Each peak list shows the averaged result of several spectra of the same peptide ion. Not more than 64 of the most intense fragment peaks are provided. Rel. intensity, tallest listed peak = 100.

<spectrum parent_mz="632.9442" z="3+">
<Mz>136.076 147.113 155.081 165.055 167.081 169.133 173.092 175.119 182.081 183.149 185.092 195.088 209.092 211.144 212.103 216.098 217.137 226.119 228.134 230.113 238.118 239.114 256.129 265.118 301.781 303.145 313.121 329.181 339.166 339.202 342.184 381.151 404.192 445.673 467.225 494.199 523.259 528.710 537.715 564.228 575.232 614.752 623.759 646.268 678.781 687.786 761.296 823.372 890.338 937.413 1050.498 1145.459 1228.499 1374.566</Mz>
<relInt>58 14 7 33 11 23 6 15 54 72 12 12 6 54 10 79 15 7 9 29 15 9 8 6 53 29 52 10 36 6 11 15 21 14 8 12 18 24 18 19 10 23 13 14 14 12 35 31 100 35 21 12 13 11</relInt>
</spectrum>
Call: HGHNEADEPSATQPLMY (prob. 0.99)
Theoretical neutral mass: 1895.8108 Da; Matched intensity: 64%; Backbone bonds with an ion: 12 of 16; Taxon: Escherichia coli; Order not fixed by the main ion series: H1-G2, H3-E5, P14-L15
Fragment annotation:
  136.076 imm. Y
  155.081 internal AT-H2O
  167.081 internal PS-H2O
  173.092 internal AT
  182.081 y1
  183.149 internal PL-CO
  185.092 internal PS
  195.088 b2
  211.144 internal PL
  212.103 internal TQ-H2O
  226.119 internal QP
  230.113 internal TQ
  238.118 internal PSA-H2O
  256.129 internal PSA
  313.121 y2
  339.202 internal QPL
  342.184 internal PLM
  381.151 b7²⁺
  445.673 b8²⁺
  494.199 b9²⁺
  523.259 y4
  528.710 b10-H2O²⁺
  537.715 b10²⁺
  564.228 b11-H2O²⁺
  575.232 b5
  614.752 b12-H2O²⁺
  623.759 b12²⁺
  646.268 b6
  678.781 b13-H2O²⁺
  687.786 b13²⁺
  761.296 b7
  890.338 b8
  1145.459 b11
  1228.499 b12-H2O
  1374.566 b13

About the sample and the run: organism=Escherichia coli. Precursor fragmentation: HCD.